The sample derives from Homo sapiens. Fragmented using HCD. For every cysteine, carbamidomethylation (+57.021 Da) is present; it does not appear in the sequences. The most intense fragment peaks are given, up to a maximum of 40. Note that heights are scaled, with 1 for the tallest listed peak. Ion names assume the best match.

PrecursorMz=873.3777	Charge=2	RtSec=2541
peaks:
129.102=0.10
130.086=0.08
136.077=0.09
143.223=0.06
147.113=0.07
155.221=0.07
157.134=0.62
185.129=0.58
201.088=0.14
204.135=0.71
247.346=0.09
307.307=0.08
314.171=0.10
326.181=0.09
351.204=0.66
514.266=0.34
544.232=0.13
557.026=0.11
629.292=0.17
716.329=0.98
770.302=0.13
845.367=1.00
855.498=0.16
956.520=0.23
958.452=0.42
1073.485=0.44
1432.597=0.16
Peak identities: y1 147.113 | y2 204.135 | y3 351.204 | y4 514.266 | y5 629.292 | y6 716.329 | y7 845.367 | y8 958.452 | y9 1073.485 | y12 1432.597 | b2 185.129 | b3 314.171 | b5 544.232 | y1-H2O 129.102 | y1-NH3 130.086 | a2 157.134 | int. AE 201.088 | imm Y 136.077
Possible peptides:
1) IAEDDEN[Deamidated]LESDYFGK	high, 99%
Modified residues: deamidation on N7; Matched intensity: 87%; Backbone bonds with an ion: 12 of 14; Protein: Interleukin-18 (IL18, Q14116); Position in protein: 26-40; Measured neutral mass: 1744.741 Da